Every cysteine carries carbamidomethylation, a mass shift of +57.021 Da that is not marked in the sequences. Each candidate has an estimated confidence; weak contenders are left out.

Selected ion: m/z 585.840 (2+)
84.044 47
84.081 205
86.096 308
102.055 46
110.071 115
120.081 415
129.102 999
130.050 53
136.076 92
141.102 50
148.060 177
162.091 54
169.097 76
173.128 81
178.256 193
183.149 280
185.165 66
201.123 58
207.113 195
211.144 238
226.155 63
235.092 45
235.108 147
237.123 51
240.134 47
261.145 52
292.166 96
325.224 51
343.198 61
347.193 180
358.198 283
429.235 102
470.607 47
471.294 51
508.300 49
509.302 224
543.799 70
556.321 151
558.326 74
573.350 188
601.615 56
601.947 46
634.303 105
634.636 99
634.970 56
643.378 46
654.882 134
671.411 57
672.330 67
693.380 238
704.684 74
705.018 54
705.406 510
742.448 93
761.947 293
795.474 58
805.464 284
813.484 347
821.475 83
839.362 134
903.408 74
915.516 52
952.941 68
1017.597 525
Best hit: AAISKTAVAPIE
Match confidence: confident
Runners-up: none found
PTMs: none
Share of listed intensity explained: 21%
Cleavages seen: 8 of 11
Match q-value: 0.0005
Measured neutral mass: 1169.665 Da
Stretches of unproven order: A1-I3, T6-A7
Ion assignments: {"y1": 148.06, "y2": 261.15, "y3": 358.20, "y4": 429.24, "y9": 915.52, "b4": 343.20, "b5": 471.29, "b7": 643.38, "b8": 742.45, "b9": 813.48, "y1-H2O": 130.05, "b9-H2O": 795.47, "imm E-H2O": 84.04, "imm K-NH3": 84.08, "imm L/I": 86.10, "imm E": 102.06}

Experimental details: This one is from Homo sapiens. Sample conditions: material: cell lysate affinity pull-down; extract: anti-HA pull-down. Proteolytic enzyme: Glu-C. Acquisition details: instrument Orbitrap Fusion Lumos, fragmentation HCD.